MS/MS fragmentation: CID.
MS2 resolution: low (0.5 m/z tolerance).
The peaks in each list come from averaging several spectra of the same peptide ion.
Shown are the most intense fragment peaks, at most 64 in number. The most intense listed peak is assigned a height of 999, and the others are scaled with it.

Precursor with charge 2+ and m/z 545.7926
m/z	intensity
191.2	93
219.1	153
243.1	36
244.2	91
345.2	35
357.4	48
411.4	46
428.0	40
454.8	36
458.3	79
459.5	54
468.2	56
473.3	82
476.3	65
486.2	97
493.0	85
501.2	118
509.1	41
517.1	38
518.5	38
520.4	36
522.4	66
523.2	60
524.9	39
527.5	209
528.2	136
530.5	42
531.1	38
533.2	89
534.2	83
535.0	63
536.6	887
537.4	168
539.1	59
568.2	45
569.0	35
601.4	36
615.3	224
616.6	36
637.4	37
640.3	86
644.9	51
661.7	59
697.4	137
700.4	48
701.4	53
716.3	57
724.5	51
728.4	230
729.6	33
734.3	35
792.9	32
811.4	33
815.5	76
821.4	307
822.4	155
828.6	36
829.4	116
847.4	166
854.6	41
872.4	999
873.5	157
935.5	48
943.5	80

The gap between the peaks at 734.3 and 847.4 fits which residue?
The gap amounts to 113.1; the matching residue is leucine or isoleucine (L/I) at residue mass 113.1.

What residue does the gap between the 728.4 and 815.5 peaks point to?
The match is serine (S): gap 87.1, residue mass 87.0.

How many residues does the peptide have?
Peptide length = 10 residues.

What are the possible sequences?
FAGSLEELPK (prob. 99%)

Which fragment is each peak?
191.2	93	a2
219.1	153	b2
243.1	36	?
244.2	91	y2
345.2	35	b4-H2O
357.4	48	?
411.4	46	?
428.0	40	?
454.8	36	?
458.3	79	b5-H2O
459.5	54	?
468.2	56	y4-H2O
473.3	82	?
476.3	65	b5
486.2	97	y4
493.0	85	?
501.2	118	?
509.1	41	?
517.1	38	?
518.5	38	?
520.4	36	?
522.4	66	?
523.2	60	?
524.9	39	?
527.5	209	?
528.2	136	?
530.5	42	?
531.1	38	?
533.2	89	?
534.2	83	?
535.0	63	?
536.6	887	parent-H2O²⁺
537.4	168	?
539.1	59	?
568.2	45	?
569.0	35	?
601.4	36	?
615.3	224	y5
616.6	36	?
637.4	37	?
640.3	86	?
644.9	51	?
661.7	59	?
697.4	137	?
700.4	48	?
701.4	53	?
716.3	57	b7-H2O
724.5	51	?
728.4	230	y6
729.6	33	y6 isotope
734.3	35	b7
792.9	32	?
811.4	33	?
815.5	76	y7
821.4	307	?
822.4	155	?
828.6	36	?
829.4	116	b8-H2O
847.4	166	b8
854.6	41	?
872.4	999	y8
873.5	157	y8 isotope
935.5	48	?
943.5	80	y9

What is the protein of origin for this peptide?
PWWP domain-containing protein 3 (pdp3, Q09842), residues 253 to 262.

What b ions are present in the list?
b2, b5, b7 and b8.